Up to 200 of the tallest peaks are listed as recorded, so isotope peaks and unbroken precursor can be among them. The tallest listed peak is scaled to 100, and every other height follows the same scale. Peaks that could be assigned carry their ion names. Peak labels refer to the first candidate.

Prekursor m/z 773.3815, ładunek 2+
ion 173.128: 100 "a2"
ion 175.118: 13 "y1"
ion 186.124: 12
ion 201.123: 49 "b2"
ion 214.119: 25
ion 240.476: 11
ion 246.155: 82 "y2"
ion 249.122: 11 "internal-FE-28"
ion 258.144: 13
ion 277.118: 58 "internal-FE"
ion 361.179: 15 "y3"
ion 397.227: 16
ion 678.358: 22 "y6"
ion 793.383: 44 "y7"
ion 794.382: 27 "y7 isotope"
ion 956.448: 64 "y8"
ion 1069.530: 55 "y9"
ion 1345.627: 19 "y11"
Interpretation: TVFELYDAFVDAR [0.99]
Mass error: -1.7 ppm | Explained intensity: 88% | Cleavages seen: 8 of 12 | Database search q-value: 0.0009 | Observed mass: 1544.748 Da | Order not shown by the fragments: T1-V2, F3-E4, A8-V10

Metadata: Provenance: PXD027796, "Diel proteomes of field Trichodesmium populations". Recorded for this sample: organism: Trichodesmium; material: colonies of mixed morphology; setting: open ocean surface, subtropical Atlantic; extract: SDS protein extract, tryptic digest. Proteolysis: trypsin. The mass spectrometer was Q Exactive HF.